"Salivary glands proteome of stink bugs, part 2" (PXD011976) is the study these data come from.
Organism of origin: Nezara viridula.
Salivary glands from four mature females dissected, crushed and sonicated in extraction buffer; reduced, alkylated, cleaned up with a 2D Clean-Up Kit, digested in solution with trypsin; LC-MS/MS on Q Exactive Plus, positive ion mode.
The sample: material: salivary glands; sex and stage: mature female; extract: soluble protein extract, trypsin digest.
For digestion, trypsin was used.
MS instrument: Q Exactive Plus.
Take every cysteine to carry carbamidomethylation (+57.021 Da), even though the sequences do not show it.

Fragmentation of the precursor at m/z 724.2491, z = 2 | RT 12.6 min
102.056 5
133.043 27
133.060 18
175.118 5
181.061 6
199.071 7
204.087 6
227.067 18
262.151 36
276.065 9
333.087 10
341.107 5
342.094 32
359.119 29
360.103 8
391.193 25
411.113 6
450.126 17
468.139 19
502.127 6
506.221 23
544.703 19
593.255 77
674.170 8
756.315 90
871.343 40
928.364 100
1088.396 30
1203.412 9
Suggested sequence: EDDCGDYSDESR, almost certain, 99%
PTMs: only the fixed ones
Chemical formula: C54H78N16O29S
Intensity explained: 84%
Cleavages seen: 10 of 11
Order taken from the database: E1-D2
Fragment assignments:
102.056 5 a1
133.043 27 Imm-C(cam)
133.060 18 ?
175.118 5 y1
181.061 6 ?
199.071 7 ?
204.087 6 ?
227.067 18 b2-H2O
262.151 36 y2
276.065 9 internal DC
333.087 10 internal DCG
341.107 5 ?
342.094 32 b3-H2O
359.119 29 ?
360.103 8 b3
391.193 25 y3
411.113 6 ?
450.126 17 ?
468.139 19 ?
502.127 6 b4-H2O
506.221 23 y4
544.703 19 y9++
593.255 77 y5
674.170 8 b6-H2O
756.315 90 y6
871.343 40 y7
928.364 100 y8
1088.396 30 y9
1203.412 9 y10